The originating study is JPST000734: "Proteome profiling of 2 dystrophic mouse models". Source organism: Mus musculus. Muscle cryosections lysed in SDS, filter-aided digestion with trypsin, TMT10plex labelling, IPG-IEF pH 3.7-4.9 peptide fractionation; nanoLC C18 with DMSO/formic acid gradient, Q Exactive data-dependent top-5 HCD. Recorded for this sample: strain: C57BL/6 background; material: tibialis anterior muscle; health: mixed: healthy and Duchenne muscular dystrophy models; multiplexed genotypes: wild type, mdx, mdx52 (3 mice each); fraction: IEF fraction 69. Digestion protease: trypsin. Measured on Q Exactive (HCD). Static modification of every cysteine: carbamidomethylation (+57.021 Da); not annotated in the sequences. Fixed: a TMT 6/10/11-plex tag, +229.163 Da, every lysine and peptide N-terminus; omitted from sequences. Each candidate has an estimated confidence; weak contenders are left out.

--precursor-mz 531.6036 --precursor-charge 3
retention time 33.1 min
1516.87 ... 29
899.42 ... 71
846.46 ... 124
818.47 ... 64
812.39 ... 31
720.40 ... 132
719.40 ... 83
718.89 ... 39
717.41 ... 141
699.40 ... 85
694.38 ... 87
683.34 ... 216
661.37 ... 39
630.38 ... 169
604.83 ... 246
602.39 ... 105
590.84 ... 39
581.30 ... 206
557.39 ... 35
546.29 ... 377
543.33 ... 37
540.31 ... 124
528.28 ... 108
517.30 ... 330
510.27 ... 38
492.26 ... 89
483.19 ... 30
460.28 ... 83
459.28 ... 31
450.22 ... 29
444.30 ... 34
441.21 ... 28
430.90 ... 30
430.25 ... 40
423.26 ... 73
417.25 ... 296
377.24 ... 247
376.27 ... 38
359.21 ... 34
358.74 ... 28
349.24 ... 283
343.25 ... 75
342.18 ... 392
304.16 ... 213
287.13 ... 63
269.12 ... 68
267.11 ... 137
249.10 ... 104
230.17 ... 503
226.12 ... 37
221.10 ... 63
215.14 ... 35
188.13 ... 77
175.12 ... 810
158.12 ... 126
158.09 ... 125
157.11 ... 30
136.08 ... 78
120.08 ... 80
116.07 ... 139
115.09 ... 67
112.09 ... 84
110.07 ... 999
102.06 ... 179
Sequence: FM[+15.9949]GLSEHEIER
ID confidence: secure, 99%
Modified residues: oxidation on M2 | Calculated monoisotopic mass: 1591.7867 Da | Backbone bonds with an ion: 9 of 10 | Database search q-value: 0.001 | From protein: Tumor necrosis factor receptor superfamily member 1A (Tnfrsf1a, P25118) | Protein positions: 377-387 | Precursor neutral mass: 1591.789 Da | Order not fixed by the main ion series: M2-G3
Assignments:
175.12,y1
304.16,y2
417.25,y3
546.29,y4
683.34,y5
342.18,y5 2+
812.39,y6
899.42,y7
450.22,y7 2+
377.24,b1
581.30,b3
694.38,b4
157.11,y1-H2O
158.09,y1-NH3
287.13,y2-NH3
528.28,y4-H2O
441.21,y7-H2O 2+
460.28,b2-CH4SO
517.30,b3-CH4SO
630.38,b4-CH4SO
717.41,b5-CH4SO
846.46,b6-CH4SO
349.24,a1
510.27,precursor-CH4SO 3+
249.10,internal-EH-H2O
267.11,internal-EH
483.19,internal-SEHE
102.06,imm. E
110.07,imm. H
112.09,imm. R-NH3
120.08,imm. F
230.17,whole tag